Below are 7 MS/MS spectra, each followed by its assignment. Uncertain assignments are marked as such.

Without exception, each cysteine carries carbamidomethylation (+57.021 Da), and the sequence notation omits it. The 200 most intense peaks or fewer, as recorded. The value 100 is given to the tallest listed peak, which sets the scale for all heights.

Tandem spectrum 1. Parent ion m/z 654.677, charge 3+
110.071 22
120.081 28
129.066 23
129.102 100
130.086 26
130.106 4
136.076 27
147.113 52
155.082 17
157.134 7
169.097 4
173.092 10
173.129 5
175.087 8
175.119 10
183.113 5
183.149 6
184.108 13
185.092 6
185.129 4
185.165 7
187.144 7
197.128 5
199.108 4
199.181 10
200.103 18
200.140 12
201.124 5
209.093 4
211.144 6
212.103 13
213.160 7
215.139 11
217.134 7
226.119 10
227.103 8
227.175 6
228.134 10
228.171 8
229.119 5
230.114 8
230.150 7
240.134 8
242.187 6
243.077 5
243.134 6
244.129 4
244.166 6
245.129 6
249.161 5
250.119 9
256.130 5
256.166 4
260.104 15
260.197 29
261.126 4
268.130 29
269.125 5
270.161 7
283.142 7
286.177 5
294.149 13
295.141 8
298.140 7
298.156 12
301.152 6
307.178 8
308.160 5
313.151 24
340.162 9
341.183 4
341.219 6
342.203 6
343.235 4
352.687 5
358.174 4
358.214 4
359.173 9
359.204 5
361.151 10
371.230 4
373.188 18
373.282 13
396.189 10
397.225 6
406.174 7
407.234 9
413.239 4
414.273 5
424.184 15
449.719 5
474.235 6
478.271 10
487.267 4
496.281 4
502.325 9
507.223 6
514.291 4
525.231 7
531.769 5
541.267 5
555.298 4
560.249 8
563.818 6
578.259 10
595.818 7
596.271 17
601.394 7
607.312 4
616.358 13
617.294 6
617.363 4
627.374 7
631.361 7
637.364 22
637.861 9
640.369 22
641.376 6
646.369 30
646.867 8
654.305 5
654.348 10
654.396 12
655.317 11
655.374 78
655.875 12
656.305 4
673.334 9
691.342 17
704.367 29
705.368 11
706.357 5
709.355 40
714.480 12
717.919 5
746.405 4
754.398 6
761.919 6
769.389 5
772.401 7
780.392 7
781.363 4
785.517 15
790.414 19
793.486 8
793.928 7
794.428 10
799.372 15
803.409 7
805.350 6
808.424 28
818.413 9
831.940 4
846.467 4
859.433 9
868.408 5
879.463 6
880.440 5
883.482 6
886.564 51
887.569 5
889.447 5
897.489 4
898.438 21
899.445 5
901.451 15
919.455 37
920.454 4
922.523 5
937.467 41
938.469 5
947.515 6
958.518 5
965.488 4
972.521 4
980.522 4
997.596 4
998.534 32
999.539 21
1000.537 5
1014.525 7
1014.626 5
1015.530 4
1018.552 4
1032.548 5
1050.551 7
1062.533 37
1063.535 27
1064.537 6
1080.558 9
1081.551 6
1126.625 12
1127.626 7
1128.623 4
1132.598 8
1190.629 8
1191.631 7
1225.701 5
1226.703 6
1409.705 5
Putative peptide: AGATGW(ox)LVKPFNPEALM(ox)K [secure]
Peak labels: 120.081 = immonium F; 129.066 = b2; 129.102 = y1-H2O; 130.086 = y1-NH3; 130.106 = y1-H2O+i; 147.113 = y1; 200.103 = b3; 212.103 = int. GAT-H2O; 230.114 = int. GAT; 230.150 = y2-CH4SO; 283.142 = b4-H2O; 294.149 = y2; 298.140 = int. PEA; 301.152 = b4; 340.162 = b5-H2O; 343.235 = y3-CH4SO; 352.687 = y6^2; 358.174 = b5; 359.173 = int. PFN; 361.151 = int. TGW(ox); 373.188 = int. GW(ox)L; 407.234 = y3; 414.273 = y4-CH4SO; 474.235 = y8-H2O^2; 478.271 = y4; 487.267 = int. KPFN; 531.769 = y9^2; 560.249 = b6; 563.818 = y10-CH4SO^2; 595.818 = y10^2; 607.312 = y5; 640.369 = y6-CH4SO; 641.376 = y6-CH4SO+i; 656.305 = int. PFNPEA; 673.334 = b7; 704.367 = y6; 705.368 = y6+i; 754.398 = b8-H2O; 769.389 = b15-H2O^2; 772.401 = b8; 793.928 = y13-H2O^2; 794.428 = y13-H2O^2+i; 818.413 = y7; 965.488 = y8; 980.522 = b10-NH3; 998.534 = y9-CH4SO; 999.539 = y9-CH4SO+i; 1000.537 = y9-CH4SO+2i; 1062.533 = y9; 1063.535 = y9+i; 1064.537 = y9+2i; 1126.625 = y10-CH4SO; 1127.626 = y10-CH4SO+i; 1128.623 = y10-CH4SO+2i; 1190.629 = y10; 1191.631 = y10+i; 1225.701 = y11-CH4SO; 1226.703 = y11-CH4SO+i

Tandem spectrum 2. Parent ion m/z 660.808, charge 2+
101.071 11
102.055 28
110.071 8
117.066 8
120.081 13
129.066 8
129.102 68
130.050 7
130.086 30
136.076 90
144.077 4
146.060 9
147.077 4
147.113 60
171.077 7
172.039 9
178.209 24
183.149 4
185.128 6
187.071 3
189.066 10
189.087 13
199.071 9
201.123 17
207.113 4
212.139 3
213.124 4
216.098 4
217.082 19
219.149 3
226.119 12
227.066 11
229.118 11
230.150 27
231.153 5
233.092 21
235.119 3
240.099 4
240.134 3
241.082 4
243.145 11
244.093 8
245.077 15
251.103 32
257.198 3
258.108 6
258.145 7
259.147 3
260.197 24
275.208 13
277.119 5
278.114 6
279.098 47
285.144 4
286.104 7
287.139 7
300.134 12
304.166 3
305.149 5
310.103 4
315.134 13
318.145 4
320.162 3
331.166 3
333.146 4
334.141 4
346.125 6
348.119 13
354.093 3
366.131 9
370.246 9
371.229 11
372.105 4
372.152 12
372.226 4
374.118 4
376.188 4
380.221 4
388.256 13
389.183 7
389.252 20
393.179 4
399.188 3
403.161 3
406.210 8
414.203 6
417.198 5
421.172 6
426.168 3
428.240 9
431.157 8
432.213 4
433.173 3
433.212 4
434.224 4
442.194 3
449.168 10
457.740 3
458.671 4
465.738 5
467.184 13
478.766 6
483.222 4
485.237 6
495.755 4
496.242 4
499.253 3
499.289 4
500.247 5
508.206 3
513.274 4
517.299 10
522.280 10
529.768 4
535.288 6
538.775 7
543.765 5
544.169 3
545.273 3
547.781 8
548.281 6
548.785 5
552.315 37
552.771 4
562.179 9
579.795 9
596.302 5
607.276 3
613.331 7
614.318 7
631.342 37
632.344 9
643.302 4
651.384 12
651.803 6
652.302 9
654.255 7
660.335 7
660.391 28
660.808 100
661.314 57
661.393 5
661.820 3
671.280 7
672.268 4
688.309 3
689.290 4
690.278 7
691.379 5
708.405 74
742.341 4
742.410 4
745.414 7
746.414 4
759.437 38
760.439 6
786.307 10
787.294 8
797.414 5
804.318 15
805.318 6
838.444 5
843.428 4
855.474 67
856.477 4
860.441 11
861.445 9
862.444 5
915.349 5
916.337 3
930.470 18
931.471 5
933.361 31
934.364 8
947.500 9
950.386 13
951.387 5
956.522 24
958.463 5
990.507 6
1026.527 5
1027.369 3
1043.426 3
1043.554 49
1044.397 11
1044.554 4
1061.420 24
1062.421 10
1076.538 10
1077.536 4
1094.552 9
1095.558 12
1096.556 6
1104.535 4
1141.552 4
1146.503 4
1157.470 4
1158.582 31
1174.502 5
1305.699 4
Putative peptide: EQN(deam)GYNPEQLK [favoured]; else EQNGYN(deam)PEQLK [outside chance]
Peak labels (best match): 101.071 = immonium Q; 102.055 = a1; 129.102 = y1-H2O; 130.086 = y1-NH3; 136.076 = immonium Y; 147.113 = y1; 240.099 = b2-H2O; 241.082 = b2-NH3; 258.108 = b2; 260.197 = y2; 370.246 = y3-H2O; 371.229 = y3-NH3; 372.226 = y3-NH3+i; 388.256 = y3; 465.738 = y8-H2O^2; 499.289 = y4-H2O; 517.299 = y4; 651.803 = p-H2O^2; 652.302 = p-H2O^2+i; 660.808 = p^2; 661.314 = p^2+i; 661.820 = p^2+2i; 786.307 = b7-H2O; 787.294 = b7-NH3; 804.318 = b7; 805.318 = b7+i; 915.349 = b8-H2O; 916.337 = b8-NH3; 930.470 = y8-H2O; 931.471 = y8-H2O+i; 933.361 = b8; 934.364 = b8+i; 1044.397 = b9-NH3; 1061.420 = b9; 1062.421 = b9+i; 1146.503 = a10; 1157.470 = b10-NH3; 1174.502 = b10

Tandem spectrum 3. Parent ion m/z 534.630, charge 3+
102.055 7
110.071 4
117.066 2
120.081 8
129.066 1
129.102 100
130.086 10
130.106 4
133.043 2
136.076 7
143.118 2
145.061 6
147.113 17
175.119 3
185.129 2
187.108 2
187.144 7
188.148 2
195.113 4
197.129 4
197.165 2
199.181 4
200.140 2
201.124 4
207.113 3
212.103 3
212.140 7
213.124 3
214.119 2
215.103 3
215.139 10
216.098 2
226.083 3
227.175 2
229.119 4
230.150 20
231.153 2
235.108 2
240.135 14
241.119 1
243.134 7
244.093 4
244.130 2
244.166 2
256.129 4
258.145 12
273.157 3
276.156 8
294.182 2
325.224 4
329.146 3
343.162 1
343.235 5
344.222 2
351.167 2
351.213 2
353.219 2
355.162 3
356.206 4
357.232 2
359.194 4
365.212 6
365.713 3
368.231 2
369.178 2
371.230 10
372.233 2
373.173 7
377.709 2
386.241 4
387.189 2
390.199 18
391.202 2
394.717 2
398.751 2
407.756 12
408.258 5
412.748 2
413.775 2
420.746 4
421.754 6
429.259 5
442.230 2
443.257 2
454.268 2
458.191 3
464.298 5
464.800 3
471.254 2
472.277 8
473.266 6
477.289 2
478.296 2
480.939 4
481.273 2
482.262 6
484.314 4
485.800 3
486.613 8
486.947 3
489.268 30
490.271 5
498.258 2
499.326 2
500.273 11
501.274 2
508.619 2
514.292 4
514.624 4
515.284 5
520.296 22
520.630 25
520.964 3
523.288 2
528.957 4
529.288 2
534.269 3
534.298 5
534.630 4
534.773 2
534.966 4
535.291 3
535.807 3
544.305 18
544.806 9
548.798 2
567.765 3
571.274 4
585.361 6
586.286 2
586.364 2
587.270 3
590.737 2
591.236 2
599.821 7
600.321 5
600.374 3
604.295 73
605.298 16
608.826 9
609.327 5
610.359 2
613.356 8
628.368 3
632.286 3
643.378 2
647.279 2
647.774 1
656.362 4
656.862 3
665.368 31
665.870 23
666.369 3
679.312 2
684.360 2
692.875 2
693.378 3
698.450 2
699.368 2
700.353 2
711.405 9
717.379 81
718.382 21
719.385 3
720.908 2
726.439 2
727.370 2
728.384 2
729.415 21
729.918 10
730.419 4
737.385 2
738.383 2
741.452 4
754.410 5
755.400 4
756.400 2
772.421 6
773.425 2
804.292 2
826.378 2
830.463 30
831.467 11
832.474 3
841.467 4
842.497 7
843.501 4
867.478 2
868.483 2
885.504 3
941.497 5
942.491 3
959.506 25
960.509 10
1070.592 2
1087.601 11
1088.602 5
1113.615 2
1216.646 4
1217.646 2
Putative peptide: (ac)-TKIEKEILDVNEK at M+1 [probable]
Peak labels: 102.055 = immonium E; 129.102 = y1-H2O; 130.086 = y1-NH3; 130.106 = y1-H2O+i; 147.113 = y1; 187.108 = int. DV-CO; 199.181 = int. IL-CO; 201.124 = int. LD-CO; 214.119 = int. VN; 215.103 = int. DV; 215.139 = int. IE-CO; 216.098 = int. NE-CO; 226.083 = int. NE-H2O; 227.175 = int. IL; 229.119 = int. LD; 243.134 = int. IE; 244.093 = int. NE; 244.166 = a2; 258.145 = y2-H2O; 276.156 = y2; 329.146 = int. DVN; 343.162 = int. VNE; 353.219 = int. KIE-H2O; 359.194 = y6^2; 369.178 = int. EKE-H2O; 371.230 = int. KIE; 372.233 = int. KIE+i; 373.173 = y3-NH3; 387.189 = int. EKE; 390.199 = y3; 391.202 = y3+i; 442.230 = int. LDVN; 458.191 = int. DVNE; 471.254 = y4-H2O; 484.314 = int. KEIL; 486.613 = y12^3; 486.947 = y12^3+i; 489.268 = y4; 490.271 = y4+i; 499.326 = int. KIEK; 500.273 = int. IEKE; 501.274 = int. IEKE+i; 514.292 = b4; 534.298 = p^3; 534.630 = p^3+i; 534.966 = p^3+2i; 544.305 = y9^2; 544.806 = y9^2+i; 586.286 = y5-H2O; 587.270 = y5-NH3; 599.821 = y10-H2O^2; 600.321 = y10-H2O^2+i; 604.295 = y5; 605.298 = y5+i; 608.826 = y10^2; 609.327 = y10^2+i; 656.362 = y11-H2O^2; 656.862 = y11-H2O^2+i; 665.368 = y11^2; 665.870 = y11^2+i; 666.369 = y11^2+2i; 699.368 = y6-H2O; 700.353 = y6-NH3; 717.379 = y6; 718.382 = y6+i; 719.385 = y6+2i; 720.908 = y12-NH3^2; 729.415 = y12^2; 729.918 = y12^2+i; 730.419 = y12^2+2i; 830.463 = y7; 831.467 = y7+i; 832.474 = y7+2i; 867.478 = b7-NH3; 868.483 = b7-NH3+i; 941.497 = y8-H2O; 942.491 = y8-H2O+i; 959.506 = y8; 960.509 = y8+i; 1087.601 = y9; 1088.602 = y9+i; 1216.646 = y10; 1217.646 = y10+i

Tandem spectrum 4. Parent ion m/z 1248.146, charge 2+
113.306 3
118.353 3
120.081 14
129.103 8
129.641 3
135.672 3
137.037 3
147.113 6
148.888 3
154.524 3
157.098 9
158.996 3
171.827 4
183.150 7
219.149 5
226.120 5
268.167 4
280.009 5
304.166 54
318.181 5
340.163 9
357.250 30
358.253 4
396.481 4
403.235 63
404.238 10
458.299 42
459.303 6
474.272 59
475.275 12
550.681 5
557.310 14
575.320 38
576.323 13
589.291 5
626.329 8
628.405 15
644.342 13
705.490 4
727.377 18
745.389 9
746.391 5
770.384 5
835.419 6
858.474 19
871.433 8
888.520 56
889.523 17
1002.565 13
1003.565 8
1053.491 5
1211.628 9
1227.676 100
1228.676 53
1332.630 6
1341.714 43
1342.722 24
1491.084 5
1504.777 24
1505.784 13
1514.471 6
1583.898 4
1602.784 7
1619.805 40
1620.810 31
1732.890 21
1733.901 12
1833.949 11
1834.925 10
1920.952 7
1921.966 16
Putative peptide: (ac)-IFVATSTIDYNPQNPYGITPIK at M+1 [secure]
Peak labels: 120.081 = immonium F; 129.103 = y1-H2O; 147.113 = y1; 226.120 = int. PQ; 318.181 = int. FVA; 340.163 = int. NPQ; 357.250 = y3; 358.253 = y3+i; 458.299 = y4; 459.303 = y4+i; 628.405 = y6; 888.520 = y8; 889.523 = y8+i; 1002.565 = y9; 1003.565 = y9+i; 1227.676 = y11; 1228.676 = y11+i; 1341.714 = y12; 1342.722 = y12+i; 1504.777 = y13; 1505.784 = y13+i; 1602.784 = y14-NH3; 1619.805 = y14; 1620.810 = y14+i; 1732.890 = y15; 1733.901 = y15+i; 1833.949 = y16; 1834.925 = y16+i

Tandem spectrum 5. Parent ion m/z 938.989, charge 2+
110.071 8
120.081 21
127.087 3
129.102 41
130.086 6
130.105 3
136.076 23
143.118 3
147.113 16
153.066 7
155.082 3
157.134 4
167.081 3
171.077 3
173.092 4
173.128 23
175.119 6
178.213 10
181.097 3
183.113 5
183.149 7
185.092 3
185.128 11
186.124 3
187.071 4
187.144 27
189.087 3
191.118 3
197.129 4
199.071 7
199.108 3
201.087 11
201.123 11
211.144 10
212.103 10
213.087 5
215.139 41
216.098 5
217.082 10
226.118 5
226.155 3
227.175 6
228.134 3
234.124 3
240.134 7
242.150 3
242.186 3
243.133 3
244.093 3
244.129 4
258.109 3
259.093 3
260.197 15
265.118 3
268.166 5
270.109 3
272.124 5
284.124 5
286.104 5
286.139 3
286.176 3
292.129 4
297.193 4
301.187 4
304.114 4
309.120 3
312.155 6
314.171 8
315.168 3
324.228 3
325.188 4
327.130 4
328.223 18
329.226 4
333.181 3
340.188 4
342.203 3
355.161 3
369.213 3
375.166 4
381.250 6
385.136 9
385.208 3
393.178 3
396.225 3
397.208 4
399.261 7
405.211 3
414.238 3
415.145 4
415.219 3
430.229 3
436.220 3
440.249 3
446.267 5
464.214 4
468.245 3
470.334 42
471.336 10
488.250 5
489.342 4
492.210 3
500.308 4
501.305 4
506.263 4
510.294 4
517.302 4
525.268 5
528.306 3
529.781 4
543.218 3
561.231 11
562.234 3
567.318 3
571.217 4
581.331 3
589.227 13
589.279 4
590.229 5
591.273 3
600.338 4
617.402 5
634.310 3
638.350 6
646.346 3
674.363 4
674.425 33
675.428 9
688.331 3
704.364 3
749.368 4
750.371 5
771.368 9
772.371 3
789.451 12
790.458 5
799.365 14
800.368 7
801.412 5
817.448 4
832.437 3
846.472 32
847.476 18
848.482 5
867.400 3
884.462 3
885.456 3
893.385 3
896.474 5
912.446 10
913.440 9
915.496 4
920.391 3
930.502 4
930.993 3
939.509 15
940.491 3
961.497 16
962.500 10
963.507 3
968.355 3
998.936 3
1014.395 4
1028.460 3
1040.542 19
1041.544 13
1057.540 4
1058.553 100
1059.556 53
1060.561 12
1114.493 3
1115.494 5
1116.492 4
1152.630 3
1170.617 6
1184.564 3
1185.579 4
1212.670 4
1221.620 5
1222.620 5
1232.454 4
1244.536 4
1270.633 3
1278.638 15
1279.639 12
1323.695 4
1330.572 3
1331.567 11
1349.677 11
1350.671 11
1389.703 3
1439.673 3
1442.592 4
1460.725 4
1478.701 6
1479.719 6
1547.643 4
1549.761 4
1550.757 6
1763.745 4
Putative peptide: TLLAEAGYPN(deam)GN(deam)GFPILK [secure]
Peak labels: 120.081 = immonium F; 129.102 = y1-H2O; 130.086 = y1-NH3; 130.105 = y1-H2O+i; 136.076 = immonium Y; 147.113 = y1; 157.134 = int. LA-CO; 173.092 = int. AE-CO; 183.149 = int. PI-CO; 185.092 = int. PN(deam)-CO; 185.128 = int. LA; 187.144 = a2; 197.129 = b2-H2O; 201.087 = int. AE; 211.144 = int. PI; 213.087 = int. PN(deam); 215.139 = b2; 227.175 = int. LL; 242.186 = y2-H2O; 258.109 = int. EAG; 260.197 = y2; 270.109 = int. PN(deam)G; 272.124 = int. AEA; 292.129 = int. AGY; 314.171 = int. LAE; 324.228 = int. PIL; 328.223 = b3; 329.226 = b3+i; 381.250 = b4-H2O; 385.136 = int. PN(deam)GN(deam); 385.208 = int. LAEA; 399.261 = b4; 470.334 = y4; 471.336 = y4+i; 500.308 = a5; 510.294 = b5-H2O; 528.306 = b5; 529.781 = y10^2; 581.331 = b6-H2O; 589.227 = int. PN(deam)GN(deam)GF; 590.229 = int. PN(deam)GN(deam)GF+i; 617.402 = y5; 638.350 = b7-H2O; 674.425 = y6; 675.428 = y6+i; 789.451 = y7; 790.458 = y7+i; 801.412 = b8-H2O; 846.472 = y8; 847.476 = y8+i; 848.482 = y8+2i; 961.497 = y9; 962.500 = y9+i; 963.507 = y9+2i; 1058.553 = y10; 1059.556 = y10+i; 1060.561 = y10+2i; 1221.620 = y11; 1222.620 = y11+i; 1278.638 = y12; 1279.639 = y12+i; 1349.677 = y13; 1350.671 = y13+i; 1549.761 = y15; 1550.757 = y15+i

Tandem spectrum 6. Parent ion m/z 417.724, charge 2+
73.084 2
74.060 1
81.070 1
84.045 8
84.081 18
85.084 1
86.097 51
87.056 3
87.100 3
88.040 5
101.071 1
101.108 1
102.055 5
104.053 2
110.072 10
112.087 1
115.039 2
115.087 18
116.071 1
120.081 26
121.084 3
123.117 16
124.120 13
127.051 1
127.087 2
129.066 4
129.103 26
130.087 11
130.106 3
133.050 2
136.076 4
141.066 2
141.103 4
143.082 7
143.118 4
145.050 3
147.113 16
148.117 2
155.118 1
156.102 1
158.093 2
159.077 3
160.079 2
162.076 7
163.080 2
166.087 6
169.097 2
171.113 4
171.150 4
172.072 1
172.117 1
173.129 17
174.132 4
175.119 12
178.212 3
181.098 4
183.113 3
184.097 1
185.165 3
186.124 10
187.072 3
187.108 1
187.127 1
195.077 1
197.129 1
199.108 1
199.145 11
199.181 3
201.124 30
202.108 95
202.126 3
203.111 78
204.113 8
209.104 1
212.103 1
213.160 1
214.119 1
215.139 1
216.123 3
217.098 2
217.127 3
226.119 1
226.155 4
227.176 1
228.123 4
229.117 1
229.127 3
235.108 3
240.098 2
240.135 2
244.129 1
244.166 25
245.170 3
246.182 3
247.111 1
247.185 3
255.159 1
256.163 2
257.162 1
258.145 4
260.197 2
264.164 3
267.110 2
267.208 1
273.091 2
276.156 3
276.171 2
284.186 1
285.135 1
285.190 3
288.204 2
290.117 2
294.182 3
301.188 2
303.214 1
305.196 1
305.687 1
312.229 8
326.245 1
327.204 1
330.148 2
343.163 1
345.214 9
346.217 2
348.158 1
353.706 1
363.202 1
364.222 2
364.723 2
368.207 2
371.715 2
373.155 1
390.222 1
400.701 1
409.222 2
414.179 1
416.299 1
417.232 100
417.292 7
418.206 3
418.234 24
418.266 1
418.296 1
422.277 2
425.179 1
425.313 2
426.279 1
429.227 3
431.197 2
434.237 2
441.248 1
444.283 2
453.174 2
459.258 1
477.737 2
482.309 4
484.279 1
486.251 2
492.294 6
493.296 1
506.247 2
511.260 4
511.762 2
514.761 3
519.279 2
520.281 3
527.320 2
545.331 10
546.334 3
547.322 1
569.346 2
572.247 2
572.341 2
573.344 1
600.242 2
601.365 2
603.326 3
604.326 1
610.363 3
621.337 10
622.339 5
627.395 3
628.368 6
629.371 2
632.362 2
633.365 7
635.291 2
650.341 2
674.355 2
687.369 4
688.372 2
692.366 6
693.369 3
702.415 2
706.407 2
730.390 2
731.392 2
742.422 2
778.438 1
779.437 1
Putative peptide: unassigned

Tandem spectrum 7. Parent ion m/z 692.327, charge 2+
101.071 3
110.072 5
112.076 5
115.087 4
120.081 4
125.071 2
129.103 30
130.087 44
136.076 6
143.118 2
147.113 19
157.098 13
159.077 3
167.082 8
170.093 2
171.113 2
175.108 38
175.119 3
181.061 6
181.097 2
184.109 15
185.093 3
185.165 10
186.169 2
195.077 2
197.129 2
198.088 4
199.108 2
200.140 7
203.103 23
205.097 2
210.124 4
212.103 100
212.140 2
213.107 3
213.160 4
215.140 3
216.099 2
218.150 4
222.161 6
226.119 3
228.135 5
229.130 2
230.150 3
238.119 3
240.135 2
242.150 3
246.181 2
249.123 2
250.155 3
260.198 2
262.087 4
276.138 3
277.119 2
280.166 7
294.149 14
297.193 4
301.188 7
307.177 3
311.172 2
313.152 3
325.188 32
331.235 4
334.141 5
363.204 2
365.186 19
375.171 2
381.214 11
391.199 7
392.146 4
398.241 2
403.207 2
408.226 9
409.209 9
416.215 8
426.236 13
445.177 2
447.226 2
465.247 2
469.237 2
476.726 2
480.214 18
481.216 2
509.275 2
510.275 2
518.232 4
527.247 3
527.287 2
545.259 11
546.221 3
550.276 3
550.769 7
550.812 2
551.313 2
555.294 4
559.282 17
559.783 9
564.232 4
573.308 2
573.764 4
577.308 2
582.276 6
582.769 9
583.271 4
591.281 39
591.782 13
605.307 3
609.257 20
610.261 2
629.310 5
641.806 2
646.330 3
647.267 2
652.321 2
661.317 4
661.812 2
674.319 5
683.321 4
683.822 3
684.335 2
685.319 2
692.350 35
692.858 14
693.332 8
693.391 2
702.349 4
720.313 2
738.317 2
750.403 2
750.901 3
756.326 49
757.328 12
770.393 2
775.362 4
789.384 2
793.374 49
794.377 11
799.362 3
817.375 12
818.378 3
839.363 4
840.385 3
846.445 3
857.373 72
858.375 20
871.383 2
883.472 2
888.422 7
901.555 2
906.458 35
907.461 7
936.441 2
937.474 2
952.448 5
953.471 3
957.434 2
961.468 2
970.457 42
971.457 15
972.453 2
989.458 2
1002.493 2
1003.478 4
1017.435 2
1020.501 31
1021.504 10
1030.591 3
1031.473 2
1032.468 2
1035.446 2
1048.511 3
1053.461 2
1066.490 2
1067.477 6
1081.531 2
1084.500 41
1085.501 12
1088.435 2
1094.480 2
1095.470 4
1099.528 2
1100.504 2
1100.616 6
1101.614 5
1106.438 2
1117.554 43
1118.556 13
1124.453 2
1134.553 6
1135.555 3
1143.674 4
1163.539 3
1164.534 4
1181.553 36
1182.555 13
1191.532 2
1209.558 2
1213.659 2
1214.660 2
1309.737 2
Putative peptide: TTPNLTFEDAM(ox)K [secure]
Peak labels: 120.081 = immonium F; 129.103 = y1-H2O; 130.087 = y1-NH3; 147.113 = y1; 171.113 = int. TP-CO; 175.108 = a2; 181.097 = int. TP-H2O; 184.109 = int. PN-CO; 185.093 = b2-H2O; 197.129 = int. LT-H2O; 199.108 = int. TP; 200.140 = int. NL-CO; 203.103 = b2; 212.103 = int. PN; 213.107 = int. PN+i; 215.140 = int. LT; 228.135 = int. NL; 230.150 = y2-CH4SO; 249.123 = int. TF; 276.138 = y2-H2O; 277.119 = y2-NH3; 294.149 = y2; 301.188 = y3-CH4SO; 313.152 = int. TPN; 325.188 = int. PNL; 365.186 = y3; 392.146 = int. FED; 416.215 = y4-CH4SO; 426.236 = int. TPNL; 476.726 = y8-H2O^2; 480.214 = y4; 481.216 = y4+i; 509.275 = b5-H2O; 527.287 = b5; 545.259 = y5-CH4SO; 559.282 = y10-CH4SO^2; 559.783 = y10-CH4SO^2+i; 573.308 = int. PNLTF; 582.276 = y10-H2O^2; 582.769 = y10-NH3^2; 583.271 = y10-NH3^2+i; 591.281 = y10^2; 591.782 = y10^2+i; 609.257 = y5; 610.261 = y5+i; 641.806 = y11^2; 683.321 = p-H2O^2; 683.822 = p-H2O^2+i; 684.335 = p-H2O^2+2i; 702.349 = int. PNLTFE; 738.317 = y6-H2O; 756.326 = y6; 757.328 = y6+i; 793.374 = y7-CH4SO; 794.377 = y7-CH4SO+i; 839.363 = y7-H2O; 857.373 = y7; 858.375 = y7+i; 906.458 = y8-CH4SO; 907.461 = y8-CH4SO+i; 952.448 = y8-H2O; 970.457 = y8; 971.457 = y8+i; 972.453 = y8+2i; 1020.501 = y9-CH4SO; 1021.504 = y9-CH4SO+i; 1066.490 = y9-H2O; 1067.477 = y9-NH3; 1084.500 = y9; 1085.501 = y9+i; 1117.554 = y10-CH4SO; 1118.556 = y10-CH4SO+i; 1163.539 = y10-H2O; 1164.534 = y10-NH3; 1181.553 = y10; 1182.555 = y10+i

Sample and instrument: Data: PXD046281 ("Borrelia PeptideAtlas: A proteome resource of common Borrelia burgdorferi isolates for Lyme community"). The sample originates from Borreliella burgdorferi. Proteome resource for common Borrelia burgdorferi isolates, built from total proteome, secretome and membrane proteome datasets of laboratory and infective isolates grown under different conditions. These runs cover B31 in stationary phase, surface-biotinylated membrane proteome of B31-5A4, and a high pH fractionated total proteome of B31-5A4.